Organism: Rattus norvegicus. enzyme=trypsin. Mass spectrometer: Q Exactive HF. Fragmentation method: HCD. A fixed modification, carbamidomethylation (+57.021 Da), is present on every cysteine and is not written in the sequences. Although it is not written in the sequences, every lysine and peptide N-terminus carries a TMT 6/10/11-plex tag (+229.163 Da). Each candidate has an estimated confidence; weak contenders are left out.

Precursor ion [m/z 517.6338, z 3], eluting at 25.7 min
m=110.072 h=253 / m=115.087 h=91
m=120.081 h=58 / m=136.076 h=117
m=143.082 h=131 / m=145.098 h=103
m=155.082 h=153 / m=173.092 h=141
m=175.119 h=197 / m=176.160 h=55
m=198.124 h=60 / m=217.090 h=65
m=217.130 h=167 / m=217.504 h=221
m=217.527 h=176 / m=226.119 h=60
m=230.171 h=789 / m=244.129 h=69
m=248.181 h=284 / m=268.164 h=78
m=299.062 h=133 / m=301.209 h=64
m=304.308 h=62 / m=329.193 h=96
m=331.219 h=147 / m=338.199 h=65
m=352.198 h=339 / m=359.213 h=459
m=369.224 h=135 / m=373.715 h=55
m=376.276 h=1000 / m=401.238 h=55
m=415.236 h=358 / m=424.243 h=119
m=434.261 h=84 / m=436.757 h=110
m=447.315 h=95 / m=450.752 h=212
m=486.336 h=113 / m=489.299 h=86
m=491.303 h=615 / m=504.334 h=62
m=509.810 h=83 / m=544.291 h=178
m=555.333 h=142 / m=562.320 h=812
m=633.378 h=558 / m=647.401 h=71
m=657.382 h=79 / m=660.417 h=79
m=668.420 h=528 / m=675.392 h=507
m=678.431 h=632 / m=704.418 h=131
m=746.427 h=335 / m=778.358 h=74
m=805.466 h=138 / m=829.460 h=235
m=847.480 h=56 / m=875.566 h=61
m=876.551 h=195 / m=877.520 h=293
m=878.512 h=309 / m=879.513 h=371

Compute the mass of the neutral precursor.
Multiplying (m/z − 1.00728) by 3 gives a neutral mass of 1549.880 Da.

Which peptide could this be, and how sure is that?
1) GSSTIATAAADK, probability 99%

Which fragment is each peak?
376.276 y1 +K
491.303 y2 +D
633.378 y4 +AA
704.418 y5 +A
805.466 y6 +T
675.392 b5
746.427 b6 +A
847.480 b7 +T
544.291 b4-H2O
657.382 b5-H2O
829.460 b7-H2O
226.119 ATA-H2O internal
244.129 ATA internal
230.171 cleaved tag

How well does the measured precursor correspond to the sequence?
The deviation from the calculated m/z of 517.6312 is +5.0 ppm.

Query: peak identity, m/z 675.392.
For m/z 675.392, the assignment is b5: the first 5 residues (GSSTI), charge 1+.

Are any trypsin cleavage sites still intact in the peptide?
It has none.